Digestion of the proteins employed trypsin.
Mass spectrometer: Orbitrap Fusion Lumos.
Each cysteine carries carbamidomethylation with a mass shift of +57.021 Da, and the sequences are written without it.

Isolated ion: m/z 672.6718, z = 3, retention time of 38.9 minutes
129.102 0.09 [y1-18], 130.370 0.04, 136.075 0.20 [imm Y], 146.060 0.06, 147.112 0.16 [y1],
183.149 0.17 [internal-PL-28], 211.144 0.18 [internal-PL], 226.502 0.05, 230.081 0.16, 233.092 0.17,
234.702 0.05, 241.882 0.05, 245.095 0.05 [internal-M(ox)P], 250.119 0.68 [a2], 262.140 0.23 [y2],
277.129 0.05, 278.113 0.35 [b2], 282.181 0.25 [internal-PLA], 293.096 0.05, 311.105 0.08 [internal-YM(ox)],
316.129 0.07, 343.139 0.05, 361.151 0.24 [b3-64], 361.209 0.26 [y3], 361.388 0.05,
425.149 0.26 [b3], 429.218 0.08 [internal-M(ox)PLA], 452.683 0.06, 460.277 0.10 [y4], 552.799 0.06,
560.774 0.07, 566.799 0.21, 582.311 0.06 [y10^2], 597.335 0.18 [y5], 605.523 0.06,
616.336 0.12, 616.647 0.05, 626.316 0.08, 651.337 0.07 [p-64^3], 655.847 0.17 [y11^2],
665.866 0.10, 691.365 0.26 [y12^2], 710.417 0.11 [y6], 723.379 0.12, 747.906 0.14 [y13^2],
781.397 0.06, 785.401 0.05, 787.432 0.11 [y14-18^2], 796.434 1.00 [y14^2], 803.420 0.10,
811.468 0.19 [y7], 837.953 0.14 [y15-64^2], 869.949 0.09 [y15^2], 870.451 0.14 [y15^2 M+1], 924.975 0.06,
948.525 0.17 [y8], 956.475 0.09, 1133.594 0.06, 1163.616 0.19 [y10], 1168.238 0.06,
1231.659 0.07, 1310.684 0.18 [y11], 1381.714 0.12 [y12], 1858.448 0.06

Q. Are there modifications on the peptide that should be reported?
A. Yes. On the peptide: oxidation on M3.

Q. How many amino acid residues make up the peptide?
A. It has 17 residues.

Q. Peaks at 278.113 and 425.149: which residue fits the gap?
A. A gap of 147.036 fits methionine (M) with oxidation, residue mass 147.035.

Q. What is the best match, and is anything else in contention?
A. NYM(ox)PLAFSQHTIHVVDK
Posterior probability: 0.99